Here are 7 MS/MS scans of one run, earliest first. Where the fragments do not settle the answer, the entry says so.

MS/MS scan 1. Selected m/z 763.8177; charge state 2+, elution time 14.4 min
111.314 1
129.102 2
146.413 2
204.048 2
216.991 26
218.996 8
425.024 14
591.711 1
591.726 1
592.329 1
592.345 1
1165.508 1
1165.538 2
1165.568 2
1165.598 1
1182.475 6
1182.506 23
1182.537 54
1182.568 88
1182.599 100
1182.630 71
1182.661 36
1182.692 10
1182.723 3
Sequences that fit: unknown

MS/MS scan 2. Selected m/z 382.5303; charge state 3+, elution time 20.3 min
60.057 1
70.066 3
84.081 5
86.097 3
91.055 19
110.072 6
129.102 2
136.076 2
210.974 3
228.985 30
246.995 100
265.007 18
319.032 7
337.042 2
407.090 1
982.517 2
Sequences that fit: unknown

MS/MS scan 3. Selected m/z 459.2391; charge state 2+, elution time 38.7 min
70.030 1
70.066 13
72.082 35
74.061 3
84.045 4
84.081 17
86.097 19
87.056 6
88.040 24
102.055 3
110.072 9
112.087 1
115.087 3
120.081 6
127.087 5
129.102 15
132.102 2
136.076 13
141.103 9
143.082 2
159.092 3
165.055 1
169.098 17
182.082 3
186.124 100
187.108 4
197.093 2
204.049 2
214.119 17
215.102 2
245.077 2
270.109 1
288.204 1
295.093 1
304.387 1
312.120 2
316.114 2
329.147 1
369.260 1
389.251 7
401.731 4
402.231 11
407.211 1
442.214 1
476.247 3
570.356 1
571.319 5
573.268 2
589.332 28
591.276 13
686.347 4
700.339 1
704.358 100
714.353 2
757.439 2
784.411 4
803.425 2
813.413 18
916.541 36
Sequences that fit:
1) NVDEATRL (95%)
Peaks accounted for:
- imm(V), 72.08
- imm(T), 74.06
- imm(E-H2O), 84.05
- imm(L/I), 86.10
- a1, 87.06
- imm(D), 88.04
- imm(E), 102.06
- imm(R-NH3), 112.09
- y1, 132.10
- a2, 186.12
- VD-CO internal, 187.11
- b2-NH3, 197.09
- b2, 214.12
- VD internal, 215.10
- DE internal, 245.08
- y2, 288.20
- b3-NH3, 312.12
- DEA internal, 316.11
- b3, 329.15
- y3, 389.25
- y5-H2O, 571.32
- y5, 589.33
- y6-H2O, 686.35
- y6, 704.36
- y7, 803.43

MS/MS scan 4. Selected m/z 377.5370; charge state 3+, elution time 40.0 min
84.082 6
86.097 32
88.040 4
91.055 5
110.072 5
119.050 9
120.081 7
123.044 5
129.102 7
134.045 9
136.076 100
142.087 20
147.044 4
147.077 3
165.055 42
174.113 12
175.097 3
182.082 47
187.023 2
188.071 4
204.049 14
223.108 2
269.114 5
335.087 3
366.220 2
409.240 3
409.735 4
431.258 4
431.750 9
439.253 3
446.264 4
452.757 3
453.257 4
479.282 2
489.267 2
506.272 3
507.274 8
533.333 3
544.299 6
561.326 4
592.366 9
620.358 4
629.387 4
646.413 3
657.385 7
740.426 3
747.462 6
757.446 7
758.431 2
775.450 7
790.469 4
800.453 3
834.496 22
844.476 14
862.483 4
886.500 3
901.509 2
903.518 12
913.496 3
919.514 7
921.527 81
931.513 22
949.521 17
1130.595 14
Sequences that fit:
1) RFRTITSSY (85%)
Peaks accounted for:
- imm(L/I), 86.10
- imm(F), 120.08
- imm(Y), 136.08
- y1, 182.08
- y2, 269.11
- b7 2+, 431.75
- a4, 533.33
- b4-NH3, 544.30
- b4, 561.33
- b5-NH3, 657.39
- a6, 747.46
- b6-H2O, 757.45
- b6-NH3, 758.43
- b6, 775.45
- a7, 834.50
- b7-H2O, 844.48
- b7, 862.48
- a8, 921.53
- b8-H2O, 931.51
- b8, 949.52
- p, 1130.60

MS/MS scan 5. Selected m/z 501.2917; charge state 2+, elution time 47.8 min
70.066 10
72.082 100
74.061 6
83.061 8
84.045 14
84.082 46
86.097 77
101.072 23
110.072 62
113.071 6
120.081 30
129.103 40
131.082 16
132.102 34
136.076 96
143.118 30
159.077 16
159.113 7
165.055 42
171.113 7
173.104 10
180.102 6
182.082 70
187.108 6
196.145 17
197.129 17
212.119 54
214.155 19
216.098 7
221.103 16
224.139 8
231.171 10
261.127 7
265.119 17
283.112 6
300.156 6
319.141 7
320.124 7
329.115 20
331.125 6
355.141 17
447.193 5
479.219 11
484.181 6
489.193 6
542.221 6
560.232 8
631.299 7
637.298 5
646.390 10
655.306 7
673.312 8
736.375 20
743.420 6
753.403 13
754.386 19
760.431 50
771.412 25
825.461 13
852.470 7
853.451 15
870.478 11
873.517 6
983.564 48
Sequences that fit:
1) QLNARTSVL (95%)
Peaks accounted for:
- imm(V), 72.08
- imm(T), 74.06
- imm(Q-NH3), 84.05
- imm(L/I), 86.10
- a1, 101.07
- y1, 132.10
- a2, 214.16
- b2-H2O, 224.14
- y2, 231.17
- y6, 646.39
- a7, 743.42
- b7-H2O, 753.40
- b7-NH3, 754.39
- y7, 760.43
- b7, 771.41
- b8-H2O, 852.47
- b8-NH3, 853.45
- b8, 870.48
- y8, 873.52

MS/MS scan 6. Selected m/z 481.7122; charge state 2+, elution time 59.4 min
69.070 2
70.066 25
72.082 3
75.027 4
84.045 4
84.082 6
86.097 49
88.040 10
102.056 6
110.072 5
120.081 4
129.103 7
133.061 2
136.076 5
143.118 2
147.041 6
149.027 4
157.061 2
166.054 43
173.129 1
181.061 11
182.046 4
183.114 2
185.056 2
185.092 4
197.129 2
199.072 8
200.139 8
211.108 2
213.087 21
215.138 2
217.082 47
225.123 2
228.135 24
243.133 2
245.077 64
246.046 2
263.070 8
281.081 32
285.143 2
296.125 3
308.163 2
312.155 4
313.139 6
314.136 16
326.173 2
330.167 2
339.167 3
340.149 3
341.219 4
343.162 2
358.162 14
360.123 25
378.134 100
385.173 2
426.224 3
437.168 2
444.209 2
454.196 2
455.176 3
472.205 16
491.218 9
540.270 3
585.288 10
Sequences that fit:
1) DEINLPDM(ox) (95%)
Peaks accounted for:
- imm(P), 70.07
- imm(E-H2O), 84.05
- imm(L/I), 86.10
- a1, 88.04
- imm(E), 102.06
- y1, 166.05
- PD-CO internal, 185.09
- IN-CO internal, 200.14
- PD internal, 213.09
- EI-CO internal, 215.14
- a2, 217.08
- EI-H2O internal, 225.12
- IN internal, 228.14
- EI internal, 243.13
- b2, 245.08
- y2-H2O, 263.07
- y2, 281.08
- y3-CH4SO, 314.14
- LPD internal, 326.17
- a3, 330.17
- b3-H2O, 340.15
- INL internal, 341.22
- b3, 358.16
- y3-H2O, 360.12
- y3, 378.13
- a4, 444.21
- b4-H2O, 454.20
- b4-NH3, 455.18
- b4, 472.21
- y4, 491.22
- b5, 585.29

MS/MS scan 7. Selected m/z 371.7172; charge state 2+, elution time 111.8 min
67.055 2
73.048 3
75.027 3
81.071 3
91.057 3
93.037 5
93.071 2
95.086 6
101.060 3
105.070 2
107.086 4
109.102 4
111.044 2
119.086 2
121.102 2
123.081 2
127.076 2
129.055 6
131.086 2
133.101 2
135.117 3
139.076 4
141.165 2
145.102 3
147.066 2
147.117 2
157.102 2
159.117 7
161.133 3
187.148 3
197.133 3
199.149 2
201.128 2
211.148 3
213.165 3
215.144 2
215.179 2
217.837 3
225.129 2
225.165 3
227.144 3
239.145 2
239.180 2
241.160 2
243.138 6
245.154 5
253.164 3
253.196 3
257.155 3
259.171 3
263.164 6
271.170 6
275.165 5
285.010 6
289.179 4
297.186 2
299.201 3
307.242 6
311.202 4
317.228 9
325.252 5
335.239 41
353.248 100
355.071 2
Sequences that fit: no reliable match

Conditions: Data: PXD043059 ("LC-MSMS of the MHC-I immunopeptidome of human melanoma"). This sample is of Homo sapiens origin. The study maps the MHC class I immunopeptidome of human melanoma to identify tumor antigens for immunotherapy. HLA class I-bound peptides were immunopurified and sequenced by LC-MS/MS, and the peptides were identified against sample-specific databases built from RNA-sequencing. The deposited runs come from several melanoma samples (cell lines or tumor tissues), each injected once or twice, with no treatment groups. Sample details: extract: MHC class I immunoprecipitated peptides. The peptides were measured without protease digestion. Which instrument? orbitrap.